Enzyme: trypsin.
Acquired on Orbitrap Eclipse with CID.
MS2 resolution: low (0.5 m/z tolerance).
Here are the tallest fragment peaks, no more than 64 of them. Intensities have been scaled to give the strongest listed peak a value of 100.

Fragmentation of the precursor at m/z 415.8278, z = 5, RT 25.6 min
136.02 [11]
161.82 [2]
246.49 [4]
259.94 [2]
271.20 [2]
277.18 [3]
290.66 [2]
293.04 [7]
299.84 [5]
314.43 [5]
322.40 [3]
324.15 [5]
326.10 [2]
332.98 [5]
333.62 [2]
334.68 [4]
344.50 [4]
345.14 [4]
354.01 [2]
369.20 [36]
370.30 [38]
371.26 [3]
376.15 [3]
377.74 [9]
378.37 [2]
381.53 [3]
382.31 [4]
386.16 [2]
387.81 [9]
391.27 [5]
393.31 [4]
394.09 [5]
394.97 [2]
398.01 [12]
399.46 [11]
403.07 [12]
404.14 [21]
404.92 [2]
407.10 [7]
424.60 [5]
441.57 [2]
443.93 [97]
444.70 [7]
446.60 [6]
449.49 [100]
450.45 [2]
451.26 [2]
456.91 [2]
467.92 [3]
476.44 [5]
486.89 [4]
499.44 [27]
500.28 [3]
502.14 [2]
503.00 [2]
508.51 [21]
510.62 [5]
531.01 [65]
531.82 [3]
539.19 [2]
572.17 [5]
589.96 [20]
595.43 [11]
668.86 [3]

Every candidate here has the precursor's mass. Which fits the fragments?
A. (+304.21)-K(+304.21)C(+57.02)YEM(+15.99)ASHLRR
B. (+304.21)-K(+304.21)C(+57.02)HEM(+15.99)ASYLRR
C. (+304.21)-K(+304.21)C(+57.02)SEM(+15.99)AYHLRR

A, i.e. (+304.21)-K(+304.21)C(+57.02)YEM(+15.99)ASHLRR. For the b and y ions, the match counts are 12 for A, 8 for B and 6 for C.

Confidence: probable, 85%
Assignments: 136.02 -> Imm-Y; 369.20 -> b1^2+; 370.30 -> y6^2+; 443.93 -> y7^2+; 449.49 -> b2^2+; 499.44 -> y8-H2O^2+; 508.51 -> y8^2+; 531.01 -> b3^2+; 589.96 -> y9^2+; 595.43 -> b4^2+